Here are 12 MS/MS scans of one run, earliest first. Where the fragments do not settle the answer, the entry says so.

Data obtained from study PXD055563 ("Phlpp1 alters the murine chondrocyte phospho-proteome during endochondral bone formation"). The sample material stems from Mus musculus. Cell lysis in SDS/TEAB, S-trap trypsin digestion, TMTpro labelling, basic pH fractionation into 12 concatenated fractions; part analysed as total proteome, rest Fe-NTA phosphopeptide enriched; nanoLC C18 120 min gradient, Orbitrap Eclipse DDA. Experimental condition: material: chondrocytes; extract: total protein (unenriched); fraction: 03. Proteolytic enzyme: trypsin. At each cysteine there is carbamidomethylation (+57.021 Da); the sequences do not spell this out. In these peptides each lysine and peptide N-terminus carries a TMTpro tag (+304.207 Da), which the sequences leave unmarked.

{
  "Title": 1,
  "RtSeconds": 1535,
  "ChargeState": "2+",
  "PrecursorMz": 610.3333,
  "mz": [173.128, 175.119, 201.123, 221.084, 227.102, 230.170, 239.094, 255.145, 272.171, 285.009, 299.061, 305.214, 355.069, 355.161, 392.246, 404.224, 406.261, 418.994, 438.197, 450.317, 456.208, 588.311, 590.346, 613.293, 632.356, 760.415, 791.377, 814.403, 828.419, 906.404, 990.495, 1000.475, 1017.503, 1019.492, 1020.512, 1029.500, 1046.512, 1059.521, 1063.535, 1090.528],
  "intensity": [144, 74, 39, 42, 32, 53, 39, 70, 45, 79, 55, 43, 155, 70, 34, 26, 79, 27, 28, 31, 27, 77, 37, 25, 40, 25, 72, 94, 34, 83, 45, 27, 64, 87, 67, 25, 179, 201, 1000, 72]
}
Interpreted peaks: 175.119 -> y1, 255.145 -> y2-NH3, 272.171 -> y2, 305.214 -> tag ion, 406.261 -> b1, 588.311 -> y5, 632.356 -> b3, 760.415 -> b4, 814.403 -> y7
Putative peptide: TPEQTSPR - 90%
Bond coverage: 5 of 7
From protein: Guanine nucleotide exchange factor subunit RIC1 (Ric1, Q69ZJ7)
Location: 1365-1372
Taxon: Mus musculus

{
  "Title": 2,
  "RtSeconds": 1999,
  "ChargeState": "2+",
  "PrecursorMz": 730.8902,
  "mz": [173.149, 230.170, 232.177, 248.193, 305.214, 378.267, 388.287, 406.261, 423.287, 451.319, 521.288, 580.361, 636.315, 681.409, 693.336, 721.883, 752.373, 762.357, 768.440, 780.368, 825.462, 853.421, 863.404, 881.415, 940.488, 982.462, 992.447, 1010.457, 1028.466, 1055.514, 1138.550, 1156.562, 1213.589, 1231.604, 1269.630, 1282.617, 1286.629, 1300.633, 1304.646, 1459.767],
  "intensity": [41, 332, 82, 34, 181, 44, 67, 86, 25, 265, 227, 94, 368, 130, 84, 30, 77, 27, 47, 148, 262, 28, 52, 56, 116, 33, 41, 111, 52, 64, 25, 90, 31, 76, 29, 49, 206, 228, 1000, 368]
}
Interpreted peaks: 305.214 -> tag ion, 378.267 -> a1, 406.261 -> b1, 451.319 -> y1, 521.288 -> b2, 580.361 -> y2, 636.315 -> b3, 681.409 -> y3, 693.336 -> b4, 721.883 -> p-H2O(2+), 752.373 -> a5, 762.357 -> b5-H2O, 768.440 -> y4, 780.368 -> b5, 825.462 -> y5, 853.421 -> a6, 863.404 -> b6-H2O, 881.415 -> b6, 940.488 -> y6, 982.462 -> a7, 992.447 -> b7-H2O, 1010.457 -> b7, 1055.514 -> y7
Putative peptide: TDDGSTEK - 99%
Bond coverage: 7 of 7
From protein: Scaffold attachment factor B1 (Safb, D3YXK2)
Location: 550-557
Taxon: Mus musculus

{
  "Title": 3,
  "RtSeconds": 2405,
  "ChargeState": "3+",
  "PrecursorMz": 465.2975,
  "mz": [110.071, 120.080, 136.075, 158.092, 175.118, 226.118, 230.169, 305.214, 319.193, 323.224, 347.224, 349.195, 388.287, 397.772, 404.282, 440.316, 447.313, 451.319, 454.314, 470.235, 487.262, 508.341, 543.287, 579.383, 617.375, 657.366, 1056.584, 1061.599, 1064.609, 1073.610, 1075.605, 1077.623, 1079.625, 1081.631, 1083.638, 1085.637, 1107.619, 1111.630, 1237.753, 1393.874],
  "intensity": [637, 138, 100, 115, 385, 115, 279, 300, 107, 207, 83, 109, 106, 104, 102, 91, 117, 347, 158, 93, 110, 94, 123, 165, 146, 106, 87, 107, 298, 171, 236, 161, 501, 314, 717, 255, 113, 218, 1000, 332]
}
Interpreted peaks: 158.092 -> y1-NH3, 175.118 -> y1, 305.214 -> tag ion, 397.772 -> b2(2+), 454.314 -> b3(2+), 470.235 -> y4-NH3, 487.262 -> y4, 657.366 -> y6, 1393.874 -> p
Putative peptide: KGLPQSR - 90%
Bond coverage: 4 of 6
From protein: CLIP-associating protein 1 (Clasp1, Q80TV8)
Location: 209-215
Taxon: Mus musculus

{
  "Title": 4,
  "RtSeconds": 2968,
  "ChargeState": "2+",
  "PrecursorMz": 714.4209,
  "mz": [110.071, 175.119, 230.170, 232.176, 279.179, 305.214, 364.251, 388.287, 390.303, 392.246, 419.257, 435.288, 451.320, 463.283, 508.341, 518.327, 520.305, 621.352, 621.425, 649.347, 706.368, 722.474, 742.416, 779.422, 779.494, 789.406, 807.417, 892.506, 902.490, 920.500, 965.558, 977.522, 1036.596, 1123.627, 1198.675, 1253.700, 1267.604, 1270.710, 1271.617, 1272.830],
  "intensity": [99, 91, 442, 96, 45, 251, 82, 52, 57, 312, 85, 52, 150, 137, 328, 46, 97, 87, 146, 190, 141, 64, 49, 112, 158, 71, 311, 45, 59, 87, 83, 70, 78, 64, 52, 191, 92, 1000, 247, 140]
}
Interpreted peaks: 305.214 -> tag ion, 364.251 -> a1, 392.246 -> b1, 435.288 -> a2, 451.320 -> y1, 463.283 -> b2, 508.341 -> y2, 520.305 -> b3, 621.352 -> a4, 621.425 -> y3, 649.347 -> b4, 706.368 -> b5, 722.474 -> y4, 779.422 -> a6, 779.494 -> y5, 789.406 -> b6-H2O, 807.417 -> b6, 892.506 -> a7, 902.490 -> b7-H2O, 920.500 -> b7, 965.558 -> y7, 977.522 -> b8, 1036.596 -> y8
Putative peptide: SAGEGTLGK - 99%
Bond coverage: 8 of 8
From protein: Leucine-rich repeat flightless-interacting protein 1 (Lrrfip1, Q3UZ39)
Location: 234-242
Taxon: Mus musculus

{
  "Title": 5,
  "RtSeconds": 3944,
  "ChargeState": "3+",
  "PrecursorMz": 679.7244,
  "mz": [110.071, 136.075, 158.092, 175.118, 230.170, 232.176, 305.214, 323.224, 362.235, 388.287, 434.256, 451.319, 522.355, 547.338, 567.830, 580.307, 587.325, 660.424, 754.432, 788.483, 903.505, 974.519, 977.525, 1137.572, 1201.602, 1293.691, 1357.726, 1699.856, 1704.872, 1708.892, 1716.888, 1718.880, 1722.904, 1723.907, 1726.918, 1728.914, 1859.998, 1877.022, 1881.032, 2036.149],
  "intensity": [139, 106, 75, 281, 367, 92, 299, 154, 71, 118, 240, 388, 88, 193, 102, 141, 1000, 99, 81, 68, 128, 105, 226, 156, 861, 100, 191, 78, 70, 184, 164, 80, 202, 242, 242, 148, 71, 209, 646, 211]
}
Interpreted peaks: 158.092 -> y1-NH3, 175.118 -> y1, 305.214 -> tag ion, 434.256 -> b1, 547.338 -> b2, 567.830 -> y7(2+), 587.325 -> y5, 660.424 -> b3, 754.432 -> b8(2+), 788.483 -> b4, 903.505 -> b5
Putative peptide: EILQDKDGLNQR - 99%
Bond coverage: 8 of 11
From protein: Nucleolar protein 6 (Nol6, Q8R5K4)
Location: 196-207
Taxon: Mus musculus

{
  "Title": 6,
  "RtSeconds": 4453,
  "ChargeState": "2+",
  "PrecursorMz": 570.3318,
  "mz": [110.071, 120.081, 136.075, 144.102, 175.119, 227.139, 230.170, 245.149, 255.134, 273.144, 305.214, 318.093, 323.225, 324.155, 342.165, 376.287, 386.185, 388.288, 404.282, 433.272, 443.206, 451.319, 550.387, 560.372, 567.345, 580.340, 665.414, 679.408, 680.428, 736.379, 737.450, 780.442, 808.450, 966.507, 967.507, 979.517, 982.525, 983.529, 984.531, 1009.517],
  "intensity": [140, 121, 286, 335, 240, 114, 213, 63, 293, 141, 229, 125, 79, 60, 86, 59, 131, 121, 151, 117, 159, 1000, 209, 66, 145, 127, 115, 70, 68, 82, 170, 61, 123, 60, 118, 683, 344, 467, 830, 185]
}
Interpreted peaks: 136.075 -> immonium Y, 175.119 -> y1, 305.214 -> tag ion, 376.287 -> a1, 386.185 -> y3-NH3, 404.282 -> b1, 443.206 -> y4-NH3, 567.345 -> b2, 680.428 -> b3, 736.379 -> y6, 737.450 -> b4
Putative peptide: VYLGPMR - 99%
Bond coverage: 5 of 6
From protein: Inter-alpha-trypsin inhibitor heavy chain H4 (ITIH4, Q3T052)
Location: 619-625
Taxon: Bos taurus

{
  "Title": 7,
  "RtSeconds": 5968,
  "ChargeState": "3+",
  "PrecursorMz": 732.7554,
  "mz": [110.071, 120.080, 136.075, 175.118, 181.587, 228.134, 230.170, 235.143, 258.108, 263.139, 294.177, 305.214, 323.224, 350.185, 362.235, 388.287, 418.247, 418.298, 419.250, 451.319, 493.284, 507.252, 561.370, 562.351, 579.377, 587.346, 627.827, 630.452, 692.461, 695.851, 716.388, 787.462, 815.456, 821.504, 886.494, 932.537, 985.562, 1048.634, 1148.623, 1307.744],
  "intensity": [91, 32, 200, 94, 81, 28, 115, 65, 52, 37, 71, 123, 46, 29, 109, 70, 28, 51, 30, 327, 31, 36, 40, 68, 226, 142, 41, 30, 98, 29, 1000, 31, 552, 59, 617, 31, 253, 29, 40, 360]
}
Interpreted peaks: 136.075 -> immonium Y, 228.134 -> int VQ, 235.143 -> int VY-CO, 258.108 -> int QE, 263.139 -> int VY, 305.214 -> tag ion, 362.235 -> b1, 451.319 -> y1, 561.370 -> y2-H2O, 562.351 -> y2-NH3, 579.377 -> y2, 587.346 -> b3, 692.461 -> y3, 716.388 -> b4, 787.462 -> a5, 815.456 -> b5, 821.504 -> y4, 886.494 -> b6, 932.537 -> y5-NH3, 985.562 -> b7, 1048.634 -> y6, 1148.623 -> b8
Putative peptide: GPQEVAVYVQEIQK - 99%
Bond coverage: 11 of 13
From protein: Early endosome antigen 1 (Eea1, Q8BL66)
Location: 279-292
Taxon: Mus musculus

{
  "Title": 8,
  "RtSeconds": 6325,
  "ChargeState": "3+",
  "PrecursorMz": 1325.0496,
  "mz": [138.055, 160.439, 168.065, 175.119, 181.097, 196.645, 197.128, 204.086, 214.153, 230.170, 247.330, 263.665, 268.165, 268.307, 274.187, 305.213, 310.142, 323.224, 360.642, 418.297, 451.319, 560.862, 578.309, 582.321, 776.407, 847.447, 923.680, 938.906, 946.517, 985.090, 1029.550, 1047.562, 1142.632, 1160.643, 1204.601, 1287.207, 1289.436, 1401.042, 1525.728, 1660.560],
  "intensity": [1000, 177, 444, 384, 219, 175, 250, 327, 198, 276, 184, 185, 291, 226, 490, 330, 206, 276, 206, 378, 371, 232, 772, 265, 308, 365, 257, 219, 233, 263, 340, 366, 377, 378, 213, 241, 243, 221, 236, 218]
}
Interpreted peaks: 175.119 -> y1, 268.165 -> int PVA, 274.187 -> y2, 305.213 -> tag ion, 578.309 -> b3, 582.321 -> int PTVVNA, 776.407 -> b5, 847.447 -> b6, 946.517 -> b7, 1029.550 -> b8-H2O, 1047.562 -> b8, 1142.632 -> b9-H2O, 1160.643 -> b9
Putative peptide: DSAPTAVTIPVAPTVVNAAAPSTTTLTTTTAGTVSEVR - 60%

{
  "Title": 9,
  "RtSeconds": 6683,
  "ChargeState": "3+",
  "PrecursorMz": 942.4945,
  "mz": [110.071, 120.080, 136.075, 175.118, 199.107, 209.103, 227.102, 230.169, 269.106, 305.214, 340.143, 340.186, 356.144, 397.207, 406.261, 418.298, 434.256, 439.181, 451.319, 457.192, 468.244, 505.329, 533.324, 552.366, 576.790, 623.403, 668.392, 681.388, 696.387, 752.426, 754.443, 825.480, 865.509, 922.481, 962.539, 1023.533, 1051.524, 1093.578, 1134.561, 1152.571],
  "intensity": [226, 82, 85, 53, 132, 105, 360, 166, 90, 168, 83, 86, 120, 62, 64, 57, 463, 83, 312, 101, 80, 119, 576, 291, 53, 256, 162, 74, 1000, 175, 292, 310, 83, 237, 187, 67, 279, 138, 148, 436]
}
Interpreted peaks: 110.071 -> immonium H, 136.075 -> immonium Y, 199.107 -> int TP, 209.103 -> int HA, 227.102 -> int PE, 269.106 -> int MH, 305.214 -> tag ion, 340.143 -> int MHA, 340.186 -> int PEL, 356.144 -> int PEE, 397.207 -> int PELG, 406.261 -> a1, 434.256 -> b1, 451.319 -> y1, 457.192 -> int PEET, 468.244 -> int PELGA, 505.329 -> a2, 533.324 -> b2, 552.366 -> y2, 623.403 -> y3, 668.392 -> a3, 696.387 -> b3, 754.443 -> y4, 825.480 -> y5, 922.481 -> b5, 962.539 -> y6, 1023.533 -> a6, 1051.524 -> b6, 1093.578 -> y7, 1134.561 -> b7-H2O, 1152.571 -> b7
Putative peptide: EVYPEETPELGAIMHAMATK - 99%
Bond coverage: 13 of 19
From protein: Glycosaminoglycan xylosylkinase (Fam20b, Q8VCS3)
Location: 75-94
Taxon: Mus musculus

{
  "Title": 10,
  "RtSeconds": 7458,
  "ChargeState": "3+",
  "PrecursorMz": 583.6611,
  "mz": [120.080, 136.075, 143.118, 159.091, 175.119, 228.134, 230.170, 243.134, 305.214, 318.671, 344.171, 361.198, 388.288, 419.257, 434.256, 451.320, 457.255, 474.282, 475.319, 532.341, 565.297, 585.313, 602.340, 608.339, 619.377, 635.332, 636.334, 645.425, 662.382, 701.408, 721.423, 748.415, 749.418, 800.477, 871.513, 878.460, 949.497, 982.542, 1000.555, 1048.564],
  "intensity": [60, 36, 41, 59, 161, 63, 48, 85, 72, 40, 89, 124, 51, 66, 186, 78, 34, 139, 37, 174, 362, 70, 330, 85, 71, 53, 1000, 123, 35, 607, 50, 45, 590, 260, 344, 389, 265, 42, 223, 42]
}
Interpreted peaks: 159.091 -> immonium W, 175.119 -> y1, 228.134 -> int VQ, 243.134 -> int LE, 305.214 -> tag ion, 344.171 -> y2-NH3, 361.198 -> y2, 434.256 -> b1, 457.255 -> y3-NH3, 474.282 -> y3, 565.297 -> b2, 585.313 -> y4-NH3, 602.340 -> y4, 608.339 -> a3, 636.334 -> b3, 701.408 -> y5, 721.423 -> a4, 749.418 -> b4, 800.477 -> y6, 871.513 -> y7, 878.460 -> b5, 949.497 -> b6, 982.542 -> y8-H2O, 1000.555 -> y8, 1048.564 -> b7
Putative peptide: EMALEAVVQLWR - 99%
Bond coverage: 11 of 11
From protein: Golgi-specific brefeldin A-resistance guanine nucleotide exchange factor 1 (Gbf1, Q6DFZ1)
Location: 519-530
Taxon: Mus musculus

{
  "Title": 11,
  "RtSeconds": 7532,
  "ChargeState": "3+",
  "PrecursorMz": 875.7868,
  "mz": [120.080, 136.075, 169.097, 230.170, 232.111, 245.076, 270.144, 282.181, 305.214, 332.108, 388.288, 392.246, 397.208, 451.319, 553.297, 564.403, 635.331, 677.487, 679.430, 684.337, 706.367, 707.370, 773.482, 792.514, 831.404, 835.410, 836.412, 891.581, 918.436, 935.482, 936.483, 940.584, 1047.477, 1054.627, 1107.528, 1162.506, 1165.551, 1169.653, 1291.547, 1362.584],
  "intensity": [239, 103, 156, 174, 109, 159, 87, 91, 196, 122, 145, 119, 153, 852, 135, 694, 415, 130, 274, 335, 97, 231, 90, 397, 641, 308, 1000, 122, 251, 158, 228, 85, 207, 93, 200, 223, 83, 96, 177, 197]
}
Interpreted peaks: 120.080 -> immonium F, 245.076 -> int ED, 305.214 -> tag ion, 332.108 -> int SED, 451.319 -> y1, 553.297 -> b2, 564.403 -> y2, 677.487 -> y3, 684.337 -> b3, 792.514 -> y4, 831.404 -> b4, 891.581 -> y5, 918.436 -> b5, 1047.477 -> b6, 1162.506 -> b7, 1291.547 -> b8, 1362.584 -> b9
Putative peptide: TM[Oxidation]MFSEDEALCVVDLLK - 95%
Bond coverage: 13 of 16
From protein: Kinectin (Ktn1, Q61595)
Location: 296-312
Taxon: Mus musculus

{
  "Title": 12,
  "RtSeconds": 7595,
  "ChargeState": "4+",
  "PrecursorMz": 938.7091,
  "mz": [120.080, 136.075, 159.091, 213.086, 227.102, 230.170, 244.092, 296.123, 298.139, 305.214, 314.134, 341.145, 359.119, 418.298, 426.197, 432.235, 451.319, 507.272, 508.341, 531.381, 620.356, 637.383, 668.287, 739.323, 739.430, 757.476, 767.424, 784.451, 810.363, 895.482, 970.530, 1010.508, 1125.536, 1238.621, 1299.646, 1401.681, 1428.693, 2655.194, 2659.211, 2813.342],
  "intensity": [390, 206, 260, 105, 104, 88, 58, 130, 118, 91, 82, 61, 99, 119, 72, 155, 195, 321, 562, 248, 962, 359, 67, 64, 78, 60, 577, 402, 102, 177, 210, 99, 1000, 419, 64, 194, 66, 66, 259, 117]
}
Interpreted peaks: 120.080 -> immonium F, 136.075 -> immonium Y, 159.091 -> immonium W, 213.086 -> int PD, 227.102 -> int PE, 244.092 -> int QD, 296.123 -> int PDT-H2O, 298.139 -> int PEA, 305.214 -> tag ion, 314.134 -> int PDT, 359.119 -> int QDD, 451.319 -> y1, 507.272 -> b2, 508.341 -> y2, 620.356 -> b3, 637.383 -> y3, 739.430 -> a4, 767.424 -> b4, 784.451 -> y4, 895.482 -> b5, 970.530 -> y5, 1010.508 -> b6, 1125.536 -> b7, 1238.621 -> b8, 1299.646 -> y8, 1401.681 -> b9, 1428.693 -> y9
Putative peptide: SDLFQDDLYPDTAGPEAALEAEEWFEGK - 99%
Bond coverage: 15 of 27
From protein: Coronin-1C (Coro1c, Q9WUM4)
Location: 354-381
Taxon: Mus musculus